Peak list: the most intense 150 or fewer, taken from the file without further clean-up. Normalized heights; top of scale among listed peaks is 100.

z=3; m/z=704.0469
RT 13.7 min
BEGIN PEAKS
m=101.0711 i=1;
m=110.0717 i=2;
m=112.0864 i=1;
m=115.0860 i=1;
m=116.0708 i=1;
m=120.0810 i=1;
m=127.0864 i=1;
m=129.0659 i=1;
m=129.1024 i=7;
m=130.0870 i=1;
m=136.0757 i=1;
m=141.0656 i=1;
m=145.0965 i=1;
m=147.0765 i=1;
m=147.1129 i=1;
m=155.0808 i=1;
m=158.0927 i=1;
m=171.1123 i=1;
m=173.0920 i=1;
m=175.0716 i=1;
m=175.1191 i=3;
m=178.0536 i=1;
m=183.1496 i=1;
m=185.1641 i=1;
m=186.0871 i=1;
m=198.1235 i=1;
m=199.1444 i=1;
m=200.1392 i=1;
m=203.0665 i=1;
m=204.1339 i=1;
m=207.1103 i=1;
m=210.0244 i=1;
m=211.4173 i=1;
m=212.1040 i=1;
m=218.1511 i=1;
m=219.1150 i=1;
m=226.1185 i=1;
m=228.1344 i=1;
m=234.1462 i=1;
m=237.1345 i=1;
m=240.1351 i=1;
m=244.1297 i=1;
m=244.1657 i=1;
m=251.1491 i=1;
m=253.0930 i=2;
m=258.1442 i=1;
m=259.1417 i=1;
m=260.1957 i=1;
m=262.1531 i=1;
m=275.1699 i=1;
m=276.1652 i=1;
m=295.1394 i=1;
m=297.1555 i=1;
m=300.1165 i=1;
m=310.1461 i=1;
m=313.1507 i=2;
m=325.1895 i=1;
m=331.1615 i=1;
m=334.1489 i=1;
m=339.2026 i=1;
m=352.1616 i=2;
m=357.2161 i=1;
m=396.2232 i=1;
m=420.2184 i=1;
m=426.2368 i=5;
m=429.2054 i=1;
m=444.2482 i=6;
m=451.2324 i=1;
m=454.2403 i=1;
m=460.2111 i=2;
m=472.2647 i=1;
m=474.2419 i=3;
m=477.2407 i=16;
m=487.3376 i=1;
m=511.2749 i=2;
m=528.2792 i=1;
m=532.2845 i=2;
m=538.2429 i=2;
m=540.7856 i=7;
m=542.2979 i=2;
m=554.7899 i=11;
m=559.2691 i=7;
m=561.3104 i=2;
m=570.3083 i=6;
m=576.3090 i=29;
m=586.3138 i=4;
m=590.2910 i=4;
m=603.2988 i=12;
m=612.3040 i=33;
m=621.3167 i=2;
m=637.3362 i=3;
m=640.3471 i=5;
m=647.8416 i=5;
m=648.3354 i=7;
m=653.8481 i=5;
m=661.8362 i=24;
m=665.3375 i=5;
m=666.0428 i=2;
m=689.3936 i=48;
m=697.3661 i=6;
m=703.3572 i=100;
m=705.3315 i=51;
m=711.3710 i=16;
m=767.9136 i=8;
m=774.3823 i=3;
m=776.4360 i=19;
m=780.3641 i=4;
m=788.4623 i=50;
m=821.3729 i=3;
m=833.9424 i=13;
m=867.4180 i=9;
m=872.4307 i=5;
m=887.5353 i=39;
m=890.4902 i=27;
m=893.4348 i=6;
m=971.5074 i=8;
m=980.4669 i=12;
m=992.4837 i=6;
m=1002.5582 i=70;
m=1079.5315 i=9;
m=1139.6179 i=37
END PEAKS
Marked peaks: y1 at 175.1191; y2 at 276.1652; y4 at 420.2184; y5 at 477.2407; y6 at 576.3090; y7 at 689.3936; y8 at 788.4623; y9 at 887.5353; y10 at 1002.5582; y11 at 1139.6179; y11++ at 570.3083; y15++ at 776.4360; y16++ at 833.9424; y17++ at 890.4902; b2 at 203.0665; b3 at 331.1615; b4 at 444.2482; b5 at 559.2691; b9 at 971.5074; b10++ at 554.7899; b11++ at 612.3040; b12++ at 661.8362; b13++ at 711.3710; b14++ at 767.9136; y1-NH3 at 158.0927; y2-NH3 at 259.1417; y5-NH3 at 460.2111; y11-H2O++ at 561.3104; b3-H2O at 313.1507; b4-H2O at 426.2368; b11-H2O++ at 603.2988; a2 at 175.0716; int GQ at 186.0871; int VV at 199.1444; int QV-CO at 200.1392; int QV at 228.1344; int VH at 237.1345; int DK at 244.1297; int HD at 253.0930; int VHD at 352.1616; int DKGQ at 429.2054; int VHDV at 451.2324; Q immonium at 101.0711; H immonium at 110.0717; R-NH3 immonium at 112.0864
Proposed peptide: DSKLDKGQVHDVVLVGGSTR
Est. probability: 99%
Mods: none
Calculated mass: 2109.1178 Da
Mass error: +0.5 ppm
Intensity explained: 62%
Backbone bonds with an ion: 14 of 19
Neutral mass: 2109.119 Da

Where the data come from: This one is from Polytomella sp. SAG 198.80. Recorded for this sample: strain: SAG 198.80; material: cells; medium: HBP medium with butyrate (1 gC/L); time: exponential growth phase. Peptides were produced with trypsin as the protease. MS instrument: Q Exactive HF.